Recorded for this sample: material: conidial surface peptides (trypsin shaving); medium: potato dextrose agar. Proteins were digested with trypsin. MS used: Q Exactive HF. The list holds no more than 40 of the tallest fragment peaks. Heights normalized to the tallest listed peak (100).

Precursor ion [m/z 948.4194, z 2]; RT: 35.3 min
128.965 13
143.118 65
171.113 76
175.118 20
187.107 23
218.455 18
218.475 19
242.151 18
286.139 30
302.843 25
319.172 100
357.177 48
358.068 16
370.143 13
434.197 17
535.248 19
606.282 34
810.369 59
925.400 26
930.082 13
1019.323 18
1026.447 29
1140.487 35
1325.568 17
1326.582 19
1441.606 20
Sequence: AVADVDGQNTDGFATDGSR, probability 0.99
Theoretical neutral mass: 1894.8293 Da | Cleavages seen: 13 of 18 | Protein match: Alpha-1,2-mannosidase, putative (AFUB_090260, B0YCI0) | Residues: 61-79 | Order not fixed by the main ion series: A1-V2, V5-D6, G7-Q8, G12-F13, G17-S18
Annotation:
* 319.172 = y3
* 171.113 = b2
* 143.118 = a2
* 810.369 = y8
* 357.177 = b4
* 1140.487 = y11
* 606.282 = y6
* 286.139 = internal VAD
* 1026.447 = y10
* 925.400 = y9
* 175.118 = y1
* 1326.582 = y13+i
* 535.248 = y5
* 242.151 = b3
* 1325.568 = y13
* 434.197 = y4